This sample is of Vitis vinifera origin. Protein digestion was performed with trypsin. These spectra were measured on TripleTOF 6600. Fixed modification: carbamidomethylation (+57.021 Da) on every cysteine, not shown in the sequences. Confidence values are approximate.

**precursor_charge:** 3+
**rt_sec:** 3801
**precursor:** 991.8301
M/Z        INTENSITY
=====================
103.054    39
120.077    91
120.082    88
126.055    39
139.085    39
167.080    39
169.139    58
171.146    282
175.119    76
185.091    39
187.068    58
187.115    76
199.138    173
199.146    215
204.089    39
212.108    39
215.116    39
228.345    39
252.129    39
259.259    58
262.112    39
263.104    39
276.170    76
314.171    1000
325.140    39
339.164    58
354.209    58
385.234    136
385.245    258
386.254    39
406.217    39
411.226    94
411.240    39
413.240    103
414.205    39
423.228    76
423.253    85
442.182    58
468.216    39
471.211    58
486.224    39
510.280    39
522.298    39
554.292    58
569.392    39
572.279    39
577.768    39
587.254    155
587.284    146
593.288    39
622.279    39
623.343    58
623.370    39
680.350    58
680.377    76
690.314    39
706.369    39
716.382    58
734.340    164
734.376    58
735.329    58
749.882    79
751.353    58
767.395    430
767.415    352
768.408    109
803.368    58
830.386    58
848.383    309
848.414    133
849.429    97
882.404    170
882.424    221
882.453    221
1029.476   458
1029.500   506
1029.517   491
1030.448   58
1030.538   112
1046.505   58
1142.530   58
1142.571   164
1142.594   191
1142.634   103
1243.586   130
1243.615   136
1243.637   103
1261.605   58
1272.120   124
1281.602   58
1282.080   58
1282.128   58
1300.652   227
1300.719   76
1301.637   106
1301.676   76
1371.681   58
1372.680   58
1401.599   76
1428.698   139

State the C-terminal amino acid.
It is arginine (R).

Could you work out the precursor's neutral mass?
2972.468 Da, which is the difference m/z − 1.00728 multiplied by 3.

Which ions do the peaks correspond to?
* 120.082 = imm F
* 171.146 = a2
* 175.119 = y1
* 199.146 = b2
* 252.129 = int(PPG)
* 276.170 = y2
* 314.171 = b3
* 339.164 = int(PPGS)
* 385.245 = a4
* 386.254 = a4 iso1
* 406.217 = y3-NH3
* 411.226 = int(VDVP)
* 413.240 = b4
* 423.228 = y3
* 510.280 = b5
* 522.298 = y4
* 587.284 = int(PPGSFT)
* 623.343 = y5
* 680.377 = y6
* 706.369 = y14-NH3^2
* 767.395 = y7
* 768.408 = y7 iso1
* 848.414 = y17-H2O^2
* 882.424 = y8
* 1029.500 = y9
* 1142.594 = y10
* 1243.586 = b12-NH3
* 1243.637 = y11
* 1272.120 = y25-H2O^2
* 1300.652 = y12
* 1301.637 = y12 iso1
* 1301.676 = y12 iso1
* 1371.681 = y13
* 1372.680 = y13 iso1
* 1428.698 = y14

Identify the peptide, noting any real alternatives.
- VVDVPPGSFTFNPSTGAGTIFDSGTVFTR [very high]

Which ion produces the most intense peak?
The ion at m/z 314.171 is b3, corresponding to the first 3 residues (VVD), charge 1+.

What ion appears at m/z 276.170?
m/z 276.170 = y2; the last 2 residues (TR), charge 1+.

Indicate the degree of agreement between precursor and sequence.
Calc. m/z 991.8258, error +4.3 ppm.

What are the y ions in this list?
y1, y2, y3, y4, y5, y6, y7, y8, y9, y10, y11, y12, y13 and y14.